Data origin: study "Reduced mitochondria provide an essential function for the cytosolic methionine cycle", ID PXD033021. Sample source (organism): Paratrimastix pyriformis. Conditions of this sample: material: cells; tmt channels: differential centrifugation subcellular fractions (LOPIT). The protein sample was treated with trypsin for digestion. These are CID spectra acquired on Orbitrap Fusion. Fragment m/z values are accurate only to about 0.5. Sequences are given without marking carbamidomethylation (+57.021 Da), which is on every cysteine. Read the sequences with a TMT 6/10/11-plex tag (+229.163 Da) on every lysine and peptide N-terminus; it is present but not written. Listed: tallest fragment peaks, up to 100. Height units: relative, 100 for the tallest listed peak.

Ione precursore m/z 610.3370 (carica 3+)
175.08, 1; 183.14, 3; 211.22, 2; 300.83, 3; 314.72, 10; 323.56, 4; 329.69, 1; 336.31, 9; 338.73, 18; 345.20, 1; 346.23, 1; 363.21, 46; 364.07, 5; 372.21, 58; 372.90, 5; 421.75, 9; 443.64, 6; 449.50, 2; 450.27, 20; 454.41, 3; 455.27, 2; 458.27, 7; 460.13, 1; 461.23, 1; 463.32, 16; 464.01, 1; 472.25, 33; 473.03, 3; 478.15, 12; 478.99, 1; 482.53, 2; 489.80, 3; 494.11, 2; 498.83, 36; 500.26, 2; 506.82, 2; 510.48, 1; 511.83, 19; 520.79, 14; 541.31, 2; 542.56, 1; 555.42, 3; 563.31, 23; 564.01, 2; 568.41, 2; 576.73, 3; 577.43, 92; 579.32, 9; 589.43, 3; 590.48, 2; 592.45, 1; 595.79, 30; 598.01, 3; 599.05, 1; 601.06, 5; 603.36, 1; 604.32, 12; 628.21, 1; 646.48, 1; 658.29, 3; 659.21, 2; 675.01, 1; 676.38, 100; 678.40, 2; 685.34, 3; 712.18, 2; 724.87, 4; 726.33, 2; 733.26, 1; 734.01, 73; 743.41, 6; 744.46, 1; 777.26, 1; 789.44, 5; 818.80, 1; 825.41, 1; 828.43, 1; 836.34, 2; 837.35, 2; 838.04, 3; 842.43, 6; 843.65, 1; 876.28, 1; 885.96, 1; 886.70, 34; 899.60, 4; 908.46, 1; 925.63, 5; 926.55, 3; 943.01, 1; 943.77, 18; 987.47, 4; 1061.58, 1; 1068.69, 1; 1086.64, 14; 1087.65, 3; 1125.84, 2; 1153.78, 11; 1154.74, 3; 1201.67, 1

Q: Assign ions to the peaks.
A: 314.72 is b3^2, 338.73 is y6^2, 363.21 is y3, 364.07 is y3+i, 372.21 is b4^2, 421.75 is b5^2, 463.32 is b6-18^2, 472.25 is b6^2, 478.15 is y4, 478.99 is y4+i, 511.83 is b7-18^2, 520.79 is b7^2, 568.41 is b8-18^2, 577.43 is b8^2, 579.32 is y5, 604.32 is p-18^3, 658.29 is y6-18, 676.38 is y6, 734.01 is b11^2, 743.41 is b4, 744.46 is b4+i, 789.44 is y7, 842.43 is b5, 886.70 is y8, 925.63 is b6-18, 943.77 is b6, 987.47 is y9, 1086.64 is y10, 1087.65 is y10+i, 1153.78 is b8, 1154.74 is b8+i

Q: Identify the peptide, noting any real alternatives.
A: RIEDVTPIPTDSTR - 99%